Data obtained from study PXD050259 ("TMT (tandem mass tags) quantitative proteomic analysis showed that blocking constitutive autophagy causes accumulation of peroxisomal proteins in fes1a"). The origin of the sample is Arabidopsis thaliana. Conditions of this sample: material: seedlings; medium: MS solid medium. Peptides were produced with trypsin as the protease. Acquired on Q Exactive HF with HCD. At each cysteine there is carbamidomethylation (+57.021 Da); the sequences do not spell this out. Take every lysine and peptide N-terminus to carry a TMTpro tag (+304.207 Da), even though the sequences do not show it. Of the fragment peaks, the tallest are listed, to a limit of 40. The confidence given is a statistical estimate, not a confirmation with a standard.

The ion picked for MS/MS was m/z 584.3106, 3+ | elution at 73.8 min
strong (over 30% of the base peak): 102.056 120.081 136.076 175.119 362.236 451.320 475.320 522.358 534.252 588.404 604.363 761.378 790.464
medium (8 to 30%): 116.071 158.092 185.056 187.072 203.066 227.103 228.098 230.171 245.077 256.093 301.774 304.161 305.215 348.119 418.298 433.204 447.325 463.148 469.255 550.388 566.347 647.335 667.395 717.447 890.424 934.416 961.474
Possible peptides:
1) GILSDAENLTEER (high, 99%)
Modified residues: only the fixed ones
Calculated monoisotopic mass: 1749.9069 Da
Mass error: +1.7 ppm
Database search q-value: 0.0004
Stretches of unproven order: S4-D5
What each peak is: b2 = 475.320; y1 = 175.119; E immonium = 102.056; b1 = 362.236; b3 = 588.404; b5 = 790.464; y4 = 534.252; y6 = 761.378; y2 = 304.161; a2 = 447.325; cleaved tag = 305.215; y5 = 647.335; y7 = 890.424; y1-17 = 158.092; int. SD = 203.066; int. SD-18 = 185.056; int. DA = 187.072; y3 = 433.204